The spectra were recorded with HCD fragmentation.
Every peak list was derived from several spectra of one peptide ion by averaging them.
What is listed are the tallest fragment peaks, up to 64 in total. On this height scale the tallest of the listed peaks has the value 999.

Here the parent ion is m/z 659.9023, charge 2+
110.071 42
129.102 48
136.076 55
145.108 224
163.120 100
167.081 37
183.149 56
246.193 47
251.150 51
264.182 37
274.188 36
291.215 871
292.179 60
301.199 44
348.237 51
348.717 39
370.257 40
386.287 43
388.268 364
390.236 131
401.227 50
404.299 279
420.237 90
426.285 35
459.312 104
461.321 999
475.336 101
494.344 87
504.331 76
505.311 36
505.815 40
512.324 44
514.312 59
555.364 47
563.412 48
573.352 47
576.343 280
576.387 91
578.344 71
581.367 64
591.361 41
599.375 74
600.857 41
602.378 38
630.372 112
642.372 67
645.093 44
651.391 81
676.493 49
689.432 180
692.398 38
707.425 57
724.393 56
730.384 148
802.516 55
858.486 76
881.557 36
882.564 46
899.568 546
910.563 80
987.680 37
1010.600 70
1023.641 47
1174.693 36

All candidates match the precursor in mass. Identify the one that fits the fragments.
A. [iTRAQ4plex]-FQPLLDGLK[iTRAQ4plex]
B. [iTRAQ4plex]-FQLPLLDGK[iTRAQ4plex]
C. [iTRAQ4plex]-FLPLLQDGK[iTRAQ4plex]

The answer is [iTRAQ4plex]-FQPLLDGLK[iTRAQ4plex], option A. Matched b and y ions by option: 12 for A, 9 for B and 4 for C.

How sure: high
Fragment annotation:
y1 291.215
y2 404.299
y3 461.321
y4 576.343
y5 689.432
y6 802.516
y7 899.568
y8²⁺ 514.312
b1 292.179
b2 420.237
b4 630.372
b6 858.486
y1-NH3 274.188
y2-H2O 386.287
y7-H2O 881.557
y8-H2O²⁺ 505.311
a1 264.182
a4 602.378
prec-NH3²⁺ 651.391
whole tag 145.108
y8-H2O²⁺ 13C 505.815